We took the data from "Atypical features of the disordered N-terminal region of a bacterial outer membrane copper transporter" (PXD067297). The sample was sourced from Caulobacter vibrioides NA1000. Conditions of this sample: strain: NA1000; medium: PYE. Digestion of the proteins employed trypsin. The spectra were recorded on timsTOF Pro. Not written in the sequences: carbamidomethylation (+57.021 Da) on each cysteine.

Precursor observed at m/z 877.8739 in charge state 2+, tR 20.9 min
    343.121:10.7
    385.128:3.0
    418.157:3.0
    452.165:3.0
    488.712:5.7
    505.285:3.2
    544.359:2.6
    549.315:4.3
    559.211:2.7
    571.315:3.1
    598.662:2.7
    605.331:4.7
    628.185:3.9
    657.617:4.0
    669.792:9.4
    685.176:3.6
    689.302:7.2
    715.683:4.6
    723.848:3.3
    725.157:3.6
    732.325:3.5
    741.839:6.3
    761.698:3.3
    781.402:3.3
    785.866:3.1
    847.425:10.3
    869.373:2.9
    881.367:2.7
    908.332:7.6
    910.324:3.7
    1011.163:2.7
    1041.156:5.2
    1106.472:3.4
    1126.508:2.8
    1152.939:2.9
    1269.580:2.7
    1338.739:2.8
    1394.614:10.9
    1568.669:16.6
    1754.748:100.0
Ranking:
1) ADSSGPDDYNQTLSER: likely
Precursor neutral mass: 1753.733 Da
Marked peaks: 1754.748 precursor, 1568.669 y14, 1394.614 y12, 343.121 b4-H2O, 847.425 y7, 908.332 b9, 689.302 y12-NH3^2, 605.331 y5, 732.325 y13-H2O^2, 418.157 b5, 869.373 precursor-NH3^2